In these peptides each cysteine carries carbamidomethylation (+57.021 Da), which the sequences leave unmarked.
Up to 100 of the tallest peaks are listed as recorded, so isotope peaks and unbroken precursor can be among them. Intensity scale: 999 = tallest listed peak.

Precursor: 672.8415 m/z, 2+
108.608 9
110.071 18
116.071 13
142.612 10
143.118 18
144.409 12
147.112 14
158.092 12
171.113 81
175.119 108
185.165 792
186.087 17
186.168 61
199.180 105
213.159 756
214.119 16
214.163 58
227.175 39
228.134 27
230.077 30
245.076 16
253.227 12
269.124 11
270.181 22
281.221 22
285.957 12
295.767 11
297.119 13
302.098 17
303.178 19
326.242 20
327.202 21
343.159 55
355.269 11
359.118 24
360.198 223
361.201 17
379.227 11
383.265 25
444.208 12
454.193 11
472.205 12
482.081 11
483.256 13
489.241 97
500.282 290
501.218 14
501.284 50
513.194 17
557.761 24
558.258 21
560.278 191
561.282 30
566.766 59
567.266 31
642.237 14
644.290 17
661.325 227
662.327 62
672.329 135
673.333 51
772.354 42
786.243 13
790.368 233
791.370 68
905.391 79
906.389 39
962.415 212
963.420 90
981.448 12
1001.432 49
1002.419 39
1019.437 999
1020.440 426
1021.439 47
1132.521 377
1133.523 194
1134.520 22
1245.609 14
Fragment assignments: y1 = 175.119, y2 = 303.178, y3 = 360.198, y4 = 489.241, y5 = 560.278, y6 = 661.325, y7 = 790.368, y8 = 905.391, y9 = 962.415, y10 = 1019.437, y11 = 1132.521, y11++ = 566.766, y12 = 1245.609, b2 = 213.159, b3 = 326.242, b4 = 383.265, y1-NH3 = 158.092, y7-H2O = 772.354, y10-H2O = 1001.432, y10-NH3 = 1002.419, y10-H2O++ = 501.218, y11-H2O++ = 557.761, a2 = 185.165, a4 = 355.269, internal IG-CO = 143.118, internal IG = 171.113, internal GQ = 186.087, internal LI-CO = 199.180, internal LI = 227.175, internal IGG = 228.134, internal GGD = 230.077, internal DE = 245.076, internal GDE = 302.098, internal IGGD = 343.159, internal GGDE = 359.118, a2 isotope = 186.168, b2 isotope = 214.163, y3 isotope = 361.201, y11-H2O++ isotope = 558.258, y5 isotope = 561.282, y11++ isotope = 567.266, y6 isotope = 662.327, y7 isotope = 791.370, y8 isotope = 906.389, y9 isotope = 963.420, y10 isotope = 1020.440, y10 2nd isotope = 1021.439, y11 isotope = 1133.523, y11 2nd isotope = 1134.520
Possible identities:
* VLIGGDETAEGQR, confident, 99%
Molecular formula: C55H93N17O22 | Calculated mass: 1343.6681 Da | Intensity explained: 88% | Cleavages seen: 12 of 12 | Residues the ladder does not order: none

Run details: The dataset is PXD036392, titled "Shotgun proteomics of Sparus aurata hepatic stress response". Organism: Sparus aurata. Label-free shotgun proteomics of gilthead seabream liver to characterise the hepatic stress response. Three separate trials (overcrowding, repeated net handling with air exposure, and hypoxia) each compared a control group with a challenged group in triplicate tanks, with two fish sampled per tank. Sample conditions: material: liver; trial: overcrowding; time: 54 days. The protease used was trypsin. Measured on Q Exactive.